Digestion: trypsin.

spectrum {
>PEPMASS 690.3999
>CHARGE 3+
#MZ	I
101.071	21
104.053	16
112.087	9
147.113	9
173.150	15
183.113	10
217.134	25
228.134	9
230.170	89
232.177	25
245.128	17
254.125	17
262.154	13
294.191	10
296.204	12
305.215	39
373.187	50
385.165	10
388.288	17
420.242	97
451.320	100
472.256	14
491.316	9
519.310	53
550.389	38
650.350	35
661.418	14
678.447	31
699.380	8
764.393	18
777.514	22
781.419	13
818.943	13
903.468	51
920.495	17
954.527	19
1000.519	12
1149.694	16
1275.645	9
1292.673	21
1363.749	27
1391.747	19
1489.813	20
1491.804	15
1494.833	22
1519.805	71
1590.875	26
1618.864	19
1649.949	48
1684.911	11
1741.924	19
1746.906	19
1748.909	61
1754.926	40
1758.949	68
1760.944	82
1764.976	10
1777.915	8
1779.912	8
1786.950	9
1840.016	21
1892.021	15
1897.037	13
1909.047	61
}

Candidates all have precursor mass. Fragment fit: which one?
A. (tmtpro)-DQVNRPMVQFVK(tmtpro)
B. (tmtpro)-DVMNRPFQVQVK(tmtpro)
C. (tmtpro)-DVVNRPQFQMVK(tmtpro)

Answer: B

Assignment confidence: high, 99%
Peak identities: 101.071 is Q immonium | 104.053 is M immonium | 112.087 is R-NH3 immonium | 217.134 is PF-CO internal | 228.134 is QV internal | 245.128 is PF internal | 305.215 is tag ion | 373.187 is PFQ internal | 420.242 is b1 | 451.320 is y1 | 472.256 is PFQV internal | 491.316 is a2 | 519.310 is b2 | 550.389 is y2 | 650.350 is b3 | 661.418 is y3-NH3 | 678.447 is y3 | 699.380 is PFQVQV internal | 764.393 is b4 | 777.514 is y4 | 903.468 is b5-NH3 | 920.495 is b5 | 1000.519 is b6-NH3 | 1149.694 is y7 | 1275.645 is b8-NH3 | 1292.673 is b8 | 1363.749 is a9 | 1391.747 is b9 | 1491.804 is a10 | 1519.805 is b10 | 1590.875 is a11 | 1618.864 is b11 | 1649.949 is y11